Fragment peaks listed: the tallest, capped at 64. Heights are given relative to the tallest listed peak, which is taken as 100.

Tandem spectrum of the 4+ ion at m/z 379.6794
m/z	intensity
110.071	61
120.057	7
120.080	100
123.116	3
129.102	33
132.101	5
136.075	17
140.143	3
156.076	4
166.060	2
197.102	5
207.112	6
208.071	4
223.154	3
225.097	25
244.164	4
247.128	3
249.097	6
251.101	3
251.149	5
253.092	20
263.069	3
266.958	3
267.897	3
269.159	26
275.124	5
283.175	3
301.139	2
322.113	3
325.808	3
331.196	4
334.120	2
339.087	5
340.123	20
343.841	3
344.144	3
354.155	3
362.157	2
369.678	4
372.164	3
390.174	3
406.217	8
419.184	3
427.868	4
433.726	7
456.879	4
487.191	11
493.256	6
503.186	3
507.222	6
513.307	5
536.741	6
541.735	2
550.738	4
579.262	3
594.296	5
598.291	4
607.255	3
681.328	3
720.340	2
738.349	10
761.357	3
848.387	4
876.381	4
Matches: {"FSHDYKGSTSHHL": "near certain"}
Molecular formula: C67H94N20O21
Calculated mass: 1514.6902 Da
Intensity explained: 71%
Backbone bonds with an ion: 12 of 12
Protein match: Apolipoprotein B-100 (APOB, P04114)
Protein positions: 1942-1954
Taxon: Homo sapiens
Order not fixed by the main ion series: none
Peak assignments: imm(F) (120.08); imm(H) (110.07); y2 (269.16); SH internal (225.10); SHD internal (340.12); HD internal (253.09); y3^3+ (136.08); b4 (487.19); y7 (738.35); y3 (406.22); y8^2+ (433.73); a2 (207.11); y5 (594.30); y2-H2O (251.15); y1 (132.10); SH-CO internal (197.10); HH internal (275.12); y7^2+ (369.68); y11^3+ (427.87); y12^3+ (456.88); SHD-H2O internal (322.11); b3-H2O (354.16); b3 (372.16); y4^2+ (247.13); SHDY internal (503.19); y6 (681.33); y9^3+ (343.84); SHH-H2O internal (344.14); SHH internal (362.16); y7-H2O (720.34)

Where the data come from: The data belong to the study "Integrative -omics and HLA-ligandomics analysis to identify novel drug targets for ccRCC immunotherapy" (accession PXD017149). This sample is of Homo sapiens origin. Sample details: material: tumor tissue; clinical group: clear cell renal cell carcinoma; extract: HLA class II peptides (Tü39 and L243 immunoprecipitation). Prep note: protease digestion skipped. The measurements used LTQ Orbitrap as the mass spectrometer and HCD for fragmentation.